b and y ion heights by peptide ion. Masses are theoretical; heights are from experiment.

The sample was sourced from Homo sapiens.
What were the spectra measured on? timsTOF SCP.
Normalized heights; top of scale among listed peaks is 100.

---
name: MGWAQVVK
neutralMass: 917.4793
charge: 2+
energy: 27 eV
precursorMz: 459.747
mz: [544.345, 787.446, 730.425, 345.250, 246.181, 473.308, 446.186, 375.149]
RelativeIntensity: [100, 93, 60, 44, 43, 41, 36, 33]
ion: ["y5", "y7", "y6", "y3", "y2", "y4", "b4", "b3"]

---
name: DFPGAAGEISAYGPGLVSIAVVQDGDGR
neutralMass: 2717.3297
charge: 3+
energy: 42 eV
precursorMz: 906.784
mz: [745.315, 851.942, 945.431, 559.251, 647.274, 1116.564, 845.411, 746.343, 519.216, 417.177, 916.448]
RelativeIntensity: [100, 92, 83, 73, 61, 47, 45, 44, 41, 31, 21]
ion: ["b8", "y17^2+", "b10", "b6", "y6", "y11", "y8", "y7", "y5", "b4", "y9"]

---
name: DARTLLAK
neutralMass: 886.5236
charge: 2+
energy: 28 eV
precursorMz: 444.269
mz: [557.304, 670.388, 343.172, 545.366, 444.220, 444.318, 331.234, 741.425]
RelativeIntensity: [100, 85, 83, 76, 73, 56, 52, 51]
ion: ["b5", "b6", "b3", "y5", "b4", "y4", "y3", "b7"]

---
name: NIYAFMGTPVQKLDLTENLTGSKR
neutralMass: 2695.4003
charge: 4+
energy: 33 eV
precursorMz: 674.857
mz: [609.303, 447.267, 801.944, 900.005, 661.399, 775.442, 950.529, 1005.532, 904.485, 548.315, 979.039, 462.235]
RelativeIntensity: [100, 90, 89, 88, 82, 81, 74, 70, 59, 57, 48, 23]
ion: ["b5", "y4", "y14^2+", "y16^2+", "y6", "y7", "y17^2+", "y9", "y8", "y5", "y18^2+", "b4"]

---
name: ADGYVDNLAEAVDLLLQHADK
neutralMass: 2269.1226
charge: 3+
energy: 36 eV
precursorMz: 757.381
mz: [932.494, 711.883, 407.156, 262.140, 1052.573, 598.294, 711.378, 825.446, 882.960, 1100.050, 768.425, 735.294, 470.236, 824.462, 1446.675]
RelativeIntensity: [100, 91, 89, 74, 71, 66, 59, 56, 54, 48, 44, 36, 27, 26, 13]
ion: ["y17^2+", "y13^2+", "b4", "y2", "y9", "y5", "y6", "y15^2+", "y16^2+", "y20^2+", "y14^2+", "b7", "y4", "y7", "b14"]

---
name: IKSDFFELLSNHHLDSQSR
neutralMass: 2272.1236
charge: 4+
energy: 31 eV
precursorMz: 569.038
mz: [647.318, 421.709, 490.239, 547.260, 915.450, 1016.480, 647.838, 434.216, 842.411, 703.860, 591.314, 477.242, 768.382, 972.964, 592.269, 705.353, 942.468, 738.382, 590.776, 1180.545, 490.758, 329.218, 979.470, 980.509, 444.245, 867.425]
RelativeIntensity: [100, 86, 82, 75, 74, 73, 71, 68, 65, 62, 62, 61, 60, 55, 54, 54, 52, 51, 47, 45, 44, 40, 38, 38, 21, 18]
ion: ["y11^2+", "y7^2+", "y8^2+", "y9^2+", "y15^2+", "y17^2+", "b11^2+", "b7^2+", "y7", "y12^2+", "b5", "y4", "y13^2+", "y16^2+", "y5", "y6", "b16^2+", "b6", "y10^2+", "y10", "b8^2+", "b3", "y8", "b8", "b4", "b7"]

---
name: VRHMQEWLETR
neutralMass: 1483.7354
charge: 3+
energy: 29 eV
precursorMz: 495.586
mz: [417.211, 484.232, 524.276, 391.192, 405.209, 652.335, 518.293, 393.236, 833.415, 704.373, 352.690, 781.377]
RelativeIntensity: [100, 94, 81, 79, 75, 62, 55, 52, 43, 33, 28, 28]
ion: ["y6^2+", "b7^2+", "b4", "b6^2+", "y3", "b5", "y4", "b3", "y6", "y5", "y5^2+", "b6"]

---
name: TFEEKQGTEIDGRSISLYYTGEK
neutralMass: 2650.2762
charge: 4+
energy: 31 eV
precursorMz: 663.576
mz: [801.412, 276.155, 1008.997, 846.415, 946.473, 434.225, 687.357, 507.209, 744.870, 1050.474, 597.288, 760.351, 873.435, 378.166, 1188.571, 820.384, 746.357, 763.362]
RelativeIntensity: [100, 70, 69, 58, 58, 46, 46, 43, 40, 38, 37, 37, 32, 31, 30, 29, 28, 19]
ion: ["y14^2+", "y2", "y18^2+", "b15^2+", "b17^2+", "y4", "y12^2+", "b4", "y13^2+", "b9", "y5", "y6", "y7", "b3", "b21^2+", "b7", "b13^2+", "b6"]

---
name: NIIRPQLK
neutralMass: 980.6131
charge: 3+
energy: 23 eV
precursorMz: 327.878
mz: [321.208, 377.750, 497.319, 641.409, 754.493, 835.515, 485.308]
RelativeIntensity: [100, 81, 59, 22, 19, 12, 11]
ion: ["y5^2+", "y6^2+", "b4", "y5", "y6", "b7", "y4"]

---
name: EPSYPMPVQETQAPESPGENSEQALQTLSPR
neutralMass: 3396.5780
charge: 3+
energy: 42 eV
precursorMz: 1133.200
mz: [272.172, 970.471, 1555.710, 813.908, 901.412, 1120.543, 314.135, 359.204, 477.198, 857.424, 1005.990, 705.291, 885.515, 472.288, 573.336, 701.394, 1229.648, 1343.691, 1070.019, 814.478, 1458.657, 287.171]
RelativeIntensity: [100, 71, 71, 67, 63, 63, 62, 62, 55, 50, 50, 46, 43, 39, 37, 35, 31, 31, 26, 23, 15, 6]
ion: ["y2", "y18^2+", "b14", "y15^2+", "b8", "y21^2+", "b3", "y3", "b4", "y16^2+", "y19^2+", "b6", "y8", "y4", "y5", "y6", "y11", "y12", "y20^2+", "y7", "b13", "y5^2+"]